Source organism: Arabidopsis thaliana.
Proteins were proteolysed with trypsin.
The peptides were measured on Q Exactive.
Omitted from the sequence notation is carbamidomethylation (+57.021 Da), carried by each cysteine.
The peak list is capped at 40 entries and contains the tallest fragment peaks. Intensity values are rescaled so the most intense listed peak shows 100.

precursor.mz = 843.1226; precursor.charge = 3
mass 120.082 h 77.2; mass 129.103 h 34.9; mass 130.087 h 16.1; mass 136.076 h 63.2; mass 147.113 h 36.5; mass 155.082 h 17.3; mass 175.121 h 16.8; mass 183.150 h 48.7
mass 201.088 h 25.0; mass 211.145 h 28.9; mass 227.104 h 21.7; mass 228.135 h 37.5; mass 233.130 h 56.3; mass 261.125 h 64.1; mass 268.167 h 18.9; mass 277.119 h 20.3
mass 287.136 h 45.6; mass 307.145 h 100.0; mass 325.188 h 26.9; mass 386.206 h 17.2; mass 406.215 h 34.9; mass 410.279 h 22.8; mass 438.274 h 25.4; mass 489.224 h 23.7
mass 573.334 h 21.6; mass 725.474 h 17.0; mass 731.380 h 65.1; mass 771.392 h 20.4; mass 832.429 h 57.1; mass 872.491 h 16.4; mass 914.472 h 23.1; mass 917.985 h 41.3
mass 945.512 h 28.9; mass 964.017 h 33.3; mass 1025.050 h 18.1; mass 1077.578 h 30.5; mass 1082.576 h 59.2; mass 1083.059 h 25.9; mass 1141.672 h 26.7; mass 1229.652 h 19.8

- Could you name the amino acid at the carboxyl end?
  That is lysine (K).

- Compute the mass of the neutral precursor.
  Neutral mass = 3 × (m/z − 1.00728) = 2526.346 Da.

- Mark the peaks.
  147.113: y1, 307.145: y2, 406.215: y3, 731.380: y6, 832.429: y7, 945.512: y8, 1082.576: y9, 1229.652: y10, 914.472: y16 2+, 964.017: y17 2+, 1077.578: y20 2+, 261.125: b2, 872.491: b9, 129.103: y1-H2O, 130.087: y1-NH3, 233.130: a2, 183.150: int(PL-CO), 211.145: int(PL), 227.104: int(PE), 228.135: int(LGG), 268.167: int(PLG), 325.188: int(PLGG), 438.274: int(PLGGI), 120.082: imm. F, 136.076: imm. Y

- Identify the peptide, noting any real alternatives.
  1. YPLGGIVTAIQNAFHITPEVVCK [0.99]

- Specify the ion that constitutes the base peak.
  m/z 307.145 is labelled y2, which refers to the last 2 residues (CK), charge 1+.